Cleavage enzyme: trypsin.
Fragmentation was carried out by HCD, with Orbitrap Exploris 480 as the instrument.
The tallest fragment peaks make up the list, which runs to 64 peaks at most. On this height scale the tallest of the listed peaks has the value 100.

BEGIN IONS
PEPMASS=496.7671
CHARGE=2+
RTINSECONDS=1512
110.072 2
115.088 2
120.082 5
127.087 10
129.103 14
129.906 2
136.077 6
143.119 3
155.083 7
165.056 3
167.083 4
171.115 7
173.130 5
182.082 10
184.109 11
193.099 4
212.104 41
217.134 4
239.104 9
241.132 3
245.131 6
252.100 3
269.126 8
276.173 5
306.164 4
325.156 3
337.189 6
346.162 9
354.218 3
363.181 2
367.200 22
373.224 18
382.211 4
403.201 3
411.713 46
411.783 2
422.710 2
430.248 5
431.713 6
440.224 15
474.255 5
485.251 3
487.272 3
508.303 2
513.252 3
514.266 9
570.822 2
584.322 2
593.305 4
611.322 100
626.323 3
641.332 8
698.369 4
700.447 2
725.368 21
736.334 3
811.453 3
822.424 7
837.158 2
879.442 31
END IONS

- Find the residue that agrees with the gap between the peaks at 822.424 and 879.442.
  The match is glycine (G): gap 57.018, residue mass 57.021.

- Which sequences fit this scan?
    IGPNPFKGY (99%)

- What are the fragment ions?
  * 611.322 = y_5
* 411.713 = y_7++
* 212.104 = internal-PN
* 879.442 = y_8
* 367.200 = y_3
* 725.368 = y_6
* 373.224 = internal-PFK
* 440.224 = y_8++
* 184.109 = internal-PN-CO
* 127.087 = internal-GP-CO
* 182.082 = y_1
* 514.266 = y_4
* 239.104 = y_2
* 269.126 = internal-GPN
* 155.083 = internal-GP
* 822.424 = y_7
* 171.115 = b_2
* 431.713 = y_8-NH3++
* 245.131 = internal-PF
* 136.077 = imm. Y
* 120.082 = imm. F
* 276.173 = internal-FK
* 430.248 = internal-PFKG
* 382.211 = b_4
* 217.134 = internal-PF-CO
* 306.164 = y_5++
* 143.119 = a_2
* 811.453 = b_8
* 403.201 = y_7-NH3++
* 354.218 = a_4
* 487.272 = internal-NPFK
* 584.322 = internal-PNPFK

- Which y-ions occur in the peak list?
  y1, y2, y3, y4, y5, y6, y7 and y8.

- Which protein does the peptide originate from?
  Heterodisulfide reductase subunit A (C3Y92_17695, A0A4P6HU23, Solidesulfovibrio carbinolicus), residues 755 to 763.

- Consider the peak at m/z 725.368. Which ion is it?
  Ion y_6 is the peak at m/z 725.368: the last 6 residues (NPFKGY), charge 1+.